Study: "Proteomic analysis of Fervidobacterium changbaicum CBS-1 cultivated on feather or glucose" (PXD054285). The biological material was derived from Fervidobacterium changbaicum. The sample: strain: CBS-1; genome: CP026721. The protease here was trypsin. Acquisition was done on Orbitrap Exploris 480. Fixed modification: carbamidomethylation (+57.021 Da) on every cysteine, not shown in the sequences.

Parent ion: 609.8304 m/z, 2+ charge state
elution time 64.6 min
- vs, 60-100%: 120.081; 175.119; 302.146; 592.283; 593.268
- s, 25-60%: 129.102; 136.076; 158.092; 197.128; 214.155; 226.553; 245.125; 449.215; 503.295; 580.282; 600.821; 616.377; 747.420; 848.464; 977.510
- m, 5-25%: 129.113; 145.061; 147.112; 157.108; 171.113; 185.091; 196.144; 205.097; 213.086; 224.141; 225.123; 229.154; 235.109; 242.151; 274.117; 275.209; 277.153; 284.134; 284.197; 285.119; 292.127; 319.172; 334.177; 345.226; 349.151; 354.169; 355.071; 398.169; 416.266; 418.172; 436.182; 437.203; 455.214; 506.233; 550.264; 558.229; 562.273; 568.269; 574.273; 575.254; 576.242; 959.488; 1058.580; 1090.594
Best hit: QLETMISAGLR - 99%
Formula: C51H91N15O17S | Calculated mass: 1217.6438 Da | Mass error: +2.0 ppm | Backbone bonds with an ion: 9 of 10 | From protein: Type II secretion system F family protein (CBS1_05855, A0ABX5QS94) | Residues the ladder does not order: G9-L10
Assignments: R immonium at 129.113 | y1-H2O at 157.108 | y1-NH3 at 158.092 | y1 at 175.119 | a2 at 214.155 | b2-H2O at 224.141 | b2-NH3 at 225.123 | b2 at 242.151 | y3 at 345.226 | b3-NH3 at 354.169 | y4 at 416.266 | b4-NH3 at 455.214 | y5 at 503.295 | p-H2O^2 at 600.821 | y6 at 616.377 | y7 at 747.420 | y8 at 848.464 | y9-H2O at 959.488 | y9 at 977.510 | y10 at 1090.594